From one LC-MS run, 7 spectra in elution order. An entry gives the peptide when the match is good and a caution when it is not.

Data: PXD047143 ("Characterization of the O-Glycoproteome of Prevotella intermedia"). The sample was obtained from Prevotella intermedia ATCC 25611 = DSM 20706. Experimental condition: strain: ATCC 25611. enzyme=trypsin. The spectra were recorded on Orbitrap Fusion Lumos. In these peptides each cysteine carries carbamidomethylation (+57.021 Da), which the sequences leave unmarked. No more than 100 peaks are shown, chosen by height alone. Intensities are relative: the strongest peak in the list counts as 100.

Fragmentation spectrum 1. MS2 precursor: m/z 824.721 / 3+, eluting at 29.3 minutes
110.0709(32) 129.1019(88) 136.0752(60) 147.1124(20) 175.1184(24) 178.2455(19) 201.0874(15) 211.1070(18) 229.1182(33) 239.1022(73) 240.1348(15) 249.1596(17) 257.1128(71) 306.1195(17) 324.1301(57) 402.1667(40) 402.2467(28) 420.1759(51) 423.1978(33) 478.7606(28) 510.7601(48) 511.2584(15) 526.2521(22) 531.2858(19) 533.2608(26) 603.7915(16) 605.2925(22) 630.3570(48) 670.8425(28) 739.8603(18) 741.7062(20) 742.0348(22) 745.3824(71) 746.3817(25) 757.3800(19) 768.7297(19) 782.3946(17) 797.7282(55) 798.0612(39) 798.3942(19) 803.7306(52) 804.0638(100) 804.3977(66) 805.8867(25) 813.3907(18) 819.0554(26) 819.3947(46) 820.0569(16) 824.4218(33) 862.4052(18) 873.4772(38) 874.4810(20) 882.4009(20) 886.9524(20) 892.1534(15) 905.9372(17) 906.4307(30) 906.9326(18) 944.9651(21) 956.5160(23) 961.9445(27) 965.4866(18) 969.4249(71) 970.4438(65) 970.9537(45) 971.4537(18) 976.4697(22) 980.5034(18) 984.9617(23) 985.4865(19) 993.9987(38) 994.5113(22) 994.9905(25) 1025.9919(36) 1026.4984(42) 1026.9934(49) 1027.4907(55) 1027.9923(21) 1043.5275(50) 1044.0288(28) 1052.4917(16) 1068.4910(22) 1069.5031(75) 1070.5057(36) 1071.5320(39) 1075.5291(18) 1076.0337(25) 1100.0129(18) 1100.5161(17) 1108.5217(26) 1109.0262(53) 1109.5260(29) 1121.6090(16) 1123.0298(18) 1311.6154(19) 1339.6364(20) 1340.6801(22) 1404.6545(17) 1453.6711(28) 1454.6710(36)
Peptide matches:
1. [Delta:H(2)C(2)]-ETYLEAENGKDKVSNYSGNAEK, probable, 90%
Share of listed intensity explained: 35% | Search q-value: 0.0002 | Measured neutral mass: 2471.141 Da
Peak labels: y(1) +K at 147.1124; y(6) at 605.2925; y(8) +NY at 882.4009; y(9) +S at 969.4249; y(10) +V at 1068.4910; y(12) +DK at 1311.6154; y(15)^2 +NGK at 805.8867; y(17)^2 +AE at 905.9372; y(18)^2 +E at 970.4438; y(20)^2 +YL at 1108.5217; b(2) +[Delta:H(2)C(2)]-ET at 257.1128; b(3) +Y at 420.1759; b(4) +L at 533.2608; b(12) at 1404.6545; y(1)-H2O at 129.1019; y(14)-H2O^2 at 739.8603; y(18)-NH3^2 at 961.9445; y(20)-NH3^2 at 1100.0129; b(2)-H2O at 239.1022; b(3)-H2O at 402.1667; a(2) at 229.1182; precursor-NH3^3 at 819.0554; imm. Y at 136.0752; precursor-NH3^3 M+1 at 819.3947; y(17)^2 M+1 at 906.4307; y(17)^2 M+2 at 906.9326; y(18)^2 M+1 at 970.9537; y(18)^2 M+2 at 971.4537; y(20)-NH3^2 M+1 at 1100.5161; y(20)^2 M+1 at 1109.0262; y(20)^2 M+2 at 1109.5260

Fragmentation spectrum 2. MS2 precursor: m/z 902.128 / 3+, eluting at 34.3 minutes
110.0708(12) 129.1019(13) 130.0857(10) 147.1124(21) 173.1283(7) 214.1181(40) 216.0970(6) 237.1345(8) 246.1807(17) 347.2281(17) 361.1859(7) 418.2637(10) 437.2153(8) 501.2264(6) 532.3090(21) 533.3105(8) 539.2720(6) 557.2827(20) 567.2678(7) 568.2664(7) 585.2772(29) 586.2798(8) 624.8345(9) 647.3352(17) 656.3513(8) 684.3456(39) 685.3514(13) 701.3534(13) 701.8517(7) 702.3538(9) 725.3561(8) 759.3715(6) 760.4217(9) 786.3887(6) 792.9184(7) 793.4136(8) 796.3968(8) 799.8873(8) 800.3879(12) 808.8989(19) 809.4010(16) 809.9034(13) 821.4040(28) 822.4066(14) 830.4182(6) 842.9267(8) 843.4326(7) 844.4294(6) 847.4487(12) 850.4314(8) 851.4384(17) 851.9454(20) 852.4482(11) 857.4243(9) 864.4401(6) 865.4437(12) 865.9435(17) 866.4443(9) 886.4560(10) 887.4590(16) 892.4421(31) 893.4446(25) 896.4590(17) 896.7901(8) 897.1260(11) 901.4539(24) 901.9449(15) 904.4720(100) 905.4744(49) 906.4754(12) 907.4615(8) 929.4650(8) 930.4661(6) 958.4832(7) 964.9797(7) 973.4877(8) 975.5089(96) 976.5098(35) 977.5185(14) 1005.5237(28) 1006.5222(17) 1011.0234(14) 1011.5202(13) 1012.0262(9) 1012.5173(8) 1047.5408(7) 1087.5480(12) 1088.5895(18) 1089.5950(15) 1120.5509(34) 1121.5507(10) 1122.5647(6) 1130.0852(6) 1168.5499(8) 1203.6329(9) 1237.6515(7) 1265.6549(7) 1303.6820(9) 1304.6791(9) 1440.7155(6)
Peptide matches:
1. VNFSHVHAIDKH[Oxidation]TNLAGSIDNATVK, likely, 70%
Measured neutral mass: 2703.362 Da
Peak labels: y(1) +K at 147.1124; y(2) +V at 246.1807; y(3) +T at 347.2281; y(4) +A at 418.2637; y(5) +N at 532.3090; y(6) +D at 647.3352; y(7) +I at 760.4217; y(8) +S at 847.4487; y(9) +G at 904.4720; y(10) +A at 975.5089; y(11) +L at 1088.5895; y(13) +TN at 1303.6820; y(15)^2 +KH[Oxidation] at 792.9184; y(16)^2 +D at 850.4314; y(19)^2 +HAI at 1011.0234; b(2) +VN at 214.1181; b(3) +F at 361.1859; b(5) +SH at 585.2772; b(6) +V at 684.3456; b(7) +H at 821.4040; b(8) +A at 892.4421; b(9) +I at 1005.5237; b(10) +D at 1120.5509; b(12)^2 +KH[Oxidation] at 701.3534; b(14)^2 +TN at 808.8989; b(15)^2 +L at 865.4437; b(17)^2 +AG at 929.4650; y(1)-H2O at 129.1019; y(1)-NH3 at 130.0857; y(8)-NH3 at 830.4182; y(9)-H2O at 886.4560; y(10)-NH3 at 958.4832; b(5)-H2O at 567.2678; b(14)-H2O^2 at 799.8873; b(14)-NH3^2 at 800.3879; a(5) at 557.2827; a(6) at 656.3513; a(7) at 793.4136; a(8) at 864.4401; precursor-NH3^3 at 896.4590; internal-TN at 216.0970; internal-HV at 237.1345; internal-HAID at 437.2153; imm. H at 110.0708; y(5) M+1 at 533.3105; b(5) M+1 at 586.2798; b(6) M+1 at 685.3514; b(12)^2 M+1 at 701.8517; b(12)^2 M+2 at 702.3538; b(14)^2 M+1 at 809.4010; b(14)^2 M+2 at 809.9034; b(7) M+1 at 822.4066; b(15)^2 M+1 at 865.9435; b(15)^2 M+2 at 866.4443; b(8) M+1 at 893.4446; precursor-NH3^3 M+1 at 896.7901; precursor-NH3^3 M+2 at 897.1260; y(9) M+1 at 905.4744; y(9) M+2 at 906.4754; y(10) M+1 at 976.5098; y(10) M+2 at 977.5185; b(9) M+1 at 1006.5222; y(19)^2 M+1 at 1011.5202; y(19)^2 M+2 at 1012.0262; y(11) M+1 at 1089.5950; b(10) M+1 at 1121.5507; y(13) M+1 at 1304.6791

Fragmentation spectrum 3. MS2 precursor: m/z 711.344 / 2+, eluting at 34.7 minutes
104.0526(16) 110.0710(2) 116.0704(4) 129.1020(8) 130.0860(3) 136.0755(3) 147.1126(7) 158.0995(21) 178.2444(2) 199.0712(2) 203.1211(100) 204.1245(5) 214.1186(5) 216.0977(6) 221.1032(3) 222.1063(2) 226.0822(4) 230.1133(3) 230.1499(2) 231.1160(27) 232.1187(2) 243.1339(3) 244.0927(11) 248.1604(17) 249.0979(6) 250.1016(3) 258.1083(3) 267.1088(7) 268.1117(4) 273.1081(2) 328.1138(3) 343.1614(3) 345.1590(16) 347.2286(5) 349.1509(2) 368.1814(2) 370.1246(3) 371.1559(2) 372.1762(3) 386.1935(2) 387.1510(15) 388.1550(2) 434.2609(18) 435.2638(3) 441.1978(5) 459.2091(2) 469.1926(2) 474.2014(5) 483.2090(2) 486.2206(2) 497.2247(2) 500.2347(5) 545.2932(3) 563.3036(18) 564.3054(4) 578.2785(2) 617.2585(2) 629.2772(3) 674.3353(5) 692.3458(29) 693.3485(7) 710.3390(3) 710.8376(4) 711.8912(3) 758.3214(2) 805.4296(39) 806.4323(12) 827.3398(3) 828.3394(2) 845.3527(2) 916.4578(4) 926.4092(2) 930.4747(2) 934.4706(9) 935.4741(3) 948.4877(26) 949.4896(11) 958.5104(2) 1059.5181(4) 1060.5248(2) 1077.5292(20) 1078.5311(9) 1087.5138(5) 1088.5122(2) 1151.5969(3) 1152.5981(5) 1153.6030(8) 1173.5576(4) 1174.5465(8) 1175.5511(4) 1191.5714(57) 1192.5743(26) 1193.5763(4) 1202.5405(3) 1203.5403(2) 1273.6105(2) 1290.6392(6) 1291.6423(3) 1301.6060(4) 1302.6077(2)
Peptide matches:
1. MVNEE[Methyl]LEESVTK, probable, 90%
Elemental formula: C59H100N14O24S | Share of listed intensity explained: 78% | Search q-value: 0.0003 | Measured neutral mass: 1420.673 Da
Peak labels: y(1) +K at 147.1126; y(2) +T at 248.1604; y(3) +V at 347.2286; y(4) +S at 434.2609; y(5) +E at 563.3036; y(6) +E at 692.3458; y(7) +L at 805.4296; y(8) +E[Methyl] at 948.4877; y(9) +E at 1077.5292; y(10) +N at 1191.5714; y(11) +V at 1290.6392; b(2) +MV at 231.1160; b(3) +N at 345.1590; b(4) +E at 474.2014; b(5) +E[Methyl] at 617.2585; y(1)-H2O at 129.1020; y(1)-NH3 at 130.0860; y(2)-H2O at 230.1499; y(5)-H2O at 545.2932; y(6)-H2O at 674.3353; y(8)-H2O at 930.4747; y(9)-H2O at 1059.5181; y(10)-H2O at 1173.5576; y(11)-NH3 at 1273.6105; a(2) at 203.1211; internal-VN at 214.1186; internal-NE-CO at 216.0977; internal-NE-H2O at 226.0822; internal-LE at 243.1339; internal-NE at 244.0927; internal-EE[Methyl] at 273.1081; internal-VNE at 343.1614; internal-EE[Methyl]L-H2O at 368.1814; internal-LEE at 372.1762; internal-EE[Methyl]L at 386.1935; internal-NEE[Methyl] at 387.1510; internal-LEES at 459.2091; internal-VNEE[Methyl] at 486.2206; internal-NEE[Methyl]L at 500.2347; imm. M at 104.0526; a(2) M+1 at 204.1245; b(2) M+1 at 232.1187; internal-NEE[Methyl] M+1 at 388.1550; y(4) M+1 at 435.2638; y(5) M+1 at 564.3054; y(6) M+1 at 693.3485; y(7) M+1 at 806.4323; y(8) M+1 at 949.4896; y(9)-H2O M+1 at 1060.5248; y(9) M+1 at 1078.5311; y(10) M+1 at 1192.5743; y(10) M+2 at 1193.5763; y(11) M+1 at 1291.6423

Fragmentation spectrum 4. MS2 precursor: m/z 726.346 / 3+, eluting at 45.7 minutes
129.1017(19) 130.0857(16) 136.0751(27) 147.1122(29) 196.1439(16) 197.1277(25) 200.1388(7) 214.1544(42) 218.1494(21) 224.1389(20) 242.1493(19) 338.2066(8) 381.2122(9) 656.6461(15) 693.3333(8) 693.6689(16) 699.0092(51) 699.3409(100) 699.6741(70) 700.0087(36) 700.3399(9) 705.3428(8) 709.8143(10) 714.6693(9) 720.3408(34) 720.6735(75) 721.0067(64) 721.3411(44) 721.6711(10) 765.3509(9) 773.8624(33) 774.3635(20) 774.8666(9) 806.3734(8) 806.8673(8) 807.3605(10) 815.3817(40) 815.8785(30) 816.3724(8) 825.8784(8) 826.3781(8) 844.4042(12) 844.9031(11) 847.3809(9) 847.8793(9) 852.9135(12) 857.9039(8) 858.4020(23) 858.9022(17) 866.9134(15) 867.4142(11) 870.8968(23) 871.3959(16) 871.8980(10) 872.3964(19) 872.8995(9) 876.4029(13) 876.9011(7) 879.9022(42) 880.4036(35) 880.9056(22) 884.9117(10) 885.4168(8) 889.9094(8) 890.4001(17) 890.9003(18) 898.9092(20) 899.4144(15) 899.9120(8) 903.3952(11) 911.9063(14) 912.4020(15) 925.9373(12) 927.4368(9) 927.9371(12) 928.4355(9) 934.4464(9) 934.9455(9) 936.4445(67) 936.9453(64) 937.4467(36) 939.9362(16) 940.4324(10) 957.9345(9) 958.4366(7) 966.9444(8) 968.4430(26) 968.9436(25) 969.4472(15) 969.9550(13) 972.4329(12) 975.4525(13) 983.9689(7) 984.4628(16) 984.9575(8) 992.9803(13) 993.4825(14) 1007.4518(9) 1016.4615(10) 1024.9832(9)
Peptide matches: unknown
Measured neutral mass: 2176.016 Da

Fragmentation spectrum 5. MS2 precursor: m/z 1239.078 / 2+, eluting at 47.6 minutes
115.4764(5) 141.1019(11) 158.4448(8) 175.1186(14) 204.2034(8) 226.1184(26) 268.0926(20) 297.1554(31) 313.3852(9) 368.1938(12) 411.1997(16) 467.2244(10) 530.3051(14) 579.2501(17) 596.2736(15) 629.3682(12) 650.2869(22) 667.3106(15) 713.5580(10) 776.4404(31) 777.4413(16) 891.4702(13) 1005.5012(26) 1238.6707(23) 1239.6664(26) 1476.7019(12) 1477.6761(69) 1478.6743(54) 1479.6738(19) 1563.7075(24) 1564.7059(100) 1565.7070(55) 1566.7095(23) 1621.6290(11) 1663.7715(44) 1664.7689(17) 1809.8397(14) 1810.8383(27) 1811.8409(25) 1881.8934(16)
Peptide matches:
1. APQANNAFVSPEMN[Deamidated]NDFVQNLR, likely, 75%
2. APQANNAFVSPEMNN[Deamidated]DFVQNLR, unlikely, 20%
Taxon: Prevotella intermedia | Measured neutral mass: 2476.141 Da
Peak labels (top candidate): y(1) +R at 175.1186; y(4) +QNL at 530.3051; y(5) +V at 629.3682; y(6) +F at 776.4404; y(7) +D at 891.4702; y(8) +N at 1005.5012; y(12) at 1477.6761; y(13) +S at 1564.7059; y(14) +V at 1663.7715; y(15) +F at 1810.8383; y(16) +A at 1881.8934; b(3) +APQ at 297.1554; b(4) +A at 368.1938; b(6) +NN at 596.2736; b(7) +A at 667.3106; b(6)-NH3 at 579.2501; b(7)-NH3 at 650.2869; a(2) at 141.1019; internal-PQ at 226.1184; internal-PQAN at 411.1997; y(6) M+1 at 777.4413; y(12) M+1 at 1478.6743; y(12) M+2 at 1479.6738; y(13) M+1 at 1565.7070; y(13) M+2 at 1566.7095; y(14) M+1 at 1664.7689; y(15) M+1 at 1811.8409

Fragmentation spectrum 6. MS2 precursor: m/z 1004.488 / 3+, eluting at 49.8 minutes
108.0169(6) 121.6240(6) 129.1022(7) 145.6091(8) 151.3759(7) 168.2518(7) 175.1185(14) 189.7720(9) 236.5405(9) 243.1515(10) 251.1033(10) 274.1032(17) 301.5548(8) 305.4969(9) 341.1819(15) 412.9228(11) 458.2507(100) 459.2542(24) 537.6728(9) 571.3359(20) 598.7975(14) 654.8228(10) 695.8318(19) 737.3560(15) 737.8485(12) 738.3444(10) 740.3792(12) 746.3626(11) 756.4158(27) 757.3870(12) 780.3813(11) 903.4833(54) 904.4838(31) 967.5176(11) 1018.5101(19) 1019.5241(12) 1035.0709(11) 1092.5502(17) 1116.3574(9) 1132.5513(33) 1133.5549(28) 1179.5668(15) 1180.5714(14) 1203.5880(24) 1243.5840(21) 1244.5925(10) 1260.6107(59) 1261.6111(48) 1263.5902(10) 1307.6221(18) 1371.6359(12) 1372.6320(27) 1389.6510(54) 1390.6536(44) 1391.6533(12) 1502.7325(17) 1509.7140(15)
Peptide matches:
1. TDGLVRDPIN[Ammonia-loss]DQTTLEGANDFGQLPWR, possible, 60%
2. TDGLVRDPINDQ[Ammonia-loss]TTLEGANDFGQLPWR, unlikely, 15%
Measured neutral mass: 3010.442 Da
Peak labels (top candidate): y(1) +R at 175.1185; y(3) +PW at 458.2507; y(4) +L at 571.3359; y(6) +GQ at 756.4158; y(7) +F at 903.4833; y(8) +D at 1018.5101; y(9) +N at 1132.5513; y(10) +A at 1203.5880; y(11) +G at 1260.6107; y(12) +E at 1389.6510; y(13) +L at 1502.7325; y(22)^2 at 1263.5902; b(3) +TDG at 274.1032; b(7) at 757.3870; b(9) +PI at 967.5176; b(11) +N[Ammonia-loss]D at 1179.5668; b(12) +Q at 1307.6221; b(14) +TT at 1509.7140; y(11)-NH3 at 1243.5840; y(12)-H2O at 1371.6359; y(12)-NH3 at 1372.6320; b(13)-H2O^2 at 695.8318; b(14)-H2O^2 at 746.3626; y(3) M+1 at 459.2542; y(7) M+1 at 904.4838; y(9) M+1 at 1133.5549; b(11) M+1 at 1180.5714; y(11)-NH3 M+1 at 1244.5925; y(11) M+1 at 1261.6111; y(12) M+1 at 1390.6536; y(12) M+2 at 1391.6533

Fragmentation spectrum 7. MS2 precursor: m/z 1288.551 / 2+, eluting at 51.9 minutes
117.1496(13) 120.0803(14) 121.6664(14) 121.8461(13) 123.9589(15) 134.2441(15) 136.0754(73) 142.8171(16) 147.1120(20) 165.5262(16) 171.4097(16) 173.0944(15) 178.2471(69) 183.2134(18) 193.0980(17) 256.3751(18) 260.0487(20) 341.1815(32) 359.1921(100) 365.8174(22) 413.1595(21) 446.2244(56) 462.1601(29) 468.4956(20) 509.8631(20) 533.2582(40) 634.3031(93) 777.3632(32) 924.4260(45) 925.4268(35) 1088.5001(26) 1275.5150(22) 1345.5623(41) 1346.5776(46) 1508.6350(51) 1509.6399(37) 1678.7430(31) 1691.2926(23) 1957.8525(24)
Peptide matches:
1. INDGGYYDGLYDE[Methyl]YFE[Methyl]TSSPDK, likely, 70%
2. INDGGYYDGLYD[Methyl]EYFE[Methyl]TSSPDK, unlikely, 15%
Measured neutral mass: 2575.087 Da
Peak labels (top candidate): y(1) +K at 147.1120; y(3) +PD at 359.1921; y(4) +S at 446.2244; y(5) +S at 533.2582; y(6) +T at 634.3031; y(7) +E[Methyl] at 777.3632; y(8) +F at 924.4260; y(11) +DE[Methyl]Y at 1345.5623; y(12) +Y at 1508.6350; y(14) +GL at 1678.7430; b(12) at 1346.5776; y(3)-H2O at 341.1815; imm. F at 120.0803; imm. Y at 136.0754; y(8) M+1 at 925.4268; y(12) M+1 at 1509.6399